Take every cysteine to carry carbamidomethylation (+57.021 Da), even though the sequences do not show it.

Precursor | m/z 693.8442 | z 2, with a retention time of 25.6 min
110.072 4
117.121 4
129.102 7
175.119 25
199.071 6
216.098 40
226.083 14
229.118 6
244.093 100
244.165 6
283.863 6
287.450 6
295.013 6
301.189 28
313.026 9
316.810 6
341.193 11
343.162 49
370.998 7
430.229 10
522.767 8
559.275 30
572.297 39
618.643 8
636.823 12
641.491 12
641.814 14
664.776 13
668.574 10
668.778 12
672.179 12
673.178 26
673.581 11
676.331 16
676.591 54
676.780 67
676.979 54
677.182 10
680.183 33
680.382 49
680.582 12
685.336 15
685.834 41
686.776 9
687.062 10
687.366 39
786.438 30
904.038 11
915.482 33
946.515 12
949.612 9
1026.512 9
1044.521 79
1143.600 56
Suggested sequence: NEVEEVKEEGPK [confident]
Modifications: none
Elemental formula: C58H95N15O24
Calculated mass: 1385.6674 Da
Share of listed intensity explained: 51%
Protein's organism: Homo sapiens
Residues the ladder does not order: P11-K12
Assigned peaks: 129.10: y1-H2O, 216.10: a2, 226.08: b2-H2O, 229.12: internal EV, 244.09: b2, 244.17: y2, 301.19: y3, 343.16: b3, 430.23: y4, 522.77: y9^2, 559.28: y5, 572.30: y10^2, 636.82: y11^2, 685.34: precursor-NH3^2, 687.37: y6, 786.44: y7, 915.48: y8, 1026.51: y9-H2O, 1044.52: y9, 1143.60: y10

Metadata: The biological source of the sample is Homo sapiens. Ion dissociation was performed by HCD.